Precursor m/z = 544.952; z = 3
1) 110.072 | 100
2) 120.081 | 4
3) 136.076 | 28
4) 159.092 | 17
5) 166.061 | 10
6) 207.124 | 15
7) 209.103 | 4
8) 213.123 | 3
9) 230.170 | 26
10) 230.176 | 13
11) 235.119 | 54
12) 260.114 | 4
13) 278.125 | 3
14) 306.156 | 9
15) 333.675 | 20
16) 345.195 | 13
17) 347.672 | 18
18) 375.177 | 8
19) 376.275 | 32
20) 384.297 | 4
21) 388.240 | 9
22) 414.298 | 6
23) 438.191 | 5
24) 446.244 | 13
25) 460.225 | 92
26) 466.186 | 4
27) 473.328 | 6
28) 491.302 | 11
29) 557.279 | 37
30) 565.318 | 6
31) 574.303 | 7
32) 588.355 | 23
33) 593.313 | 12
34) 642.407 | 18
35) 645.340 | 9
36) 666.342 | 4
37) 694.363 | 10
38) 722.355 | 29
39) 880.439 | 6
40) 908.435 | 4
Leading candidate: [TMT6plex]-DTFEWHPDK[TMT6plex]
Reliability: 99%
Modifications: a TMT 6/10/11-plex tag on the N-terminus and a TMT 6/10/11-plex tag on K9
Molecular formula: C70[13C]8H111N15[15N]2O21
Theoretical neutral mass: 1631.8350 Da
Bonds covered: 8 of 8
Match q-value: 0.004
Source protein: G patch domain-containing protein 1 (GPATCH1, Q9BRR8)
Protein's organism: Homo sapiens
Neutral mass: 1631.834 Da
Peaks accounted for: {"y1": 376.275, "y2": 491.302, "y3": 588.355, "b1": 345.195, "b2": 446.244, "b3": 593.313, "b4": 722.355, "b5": 908.435, "a3": 565.318, "a4": 694.363, "a5": 880.439, "H immonium": 110.072, "F immonium": 120.081, "W immonium": 159.092, "tag ion": 230.170}

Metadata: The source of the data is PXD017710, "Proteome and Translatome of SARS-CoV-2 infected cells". Organism: Homo sapiens. The sample: run type: fraction series; material: cells; fraction: 3. The protease used was trypsin. The peptide ions were fragmented by HCD; the mass spectrometer was Q Exactive HF.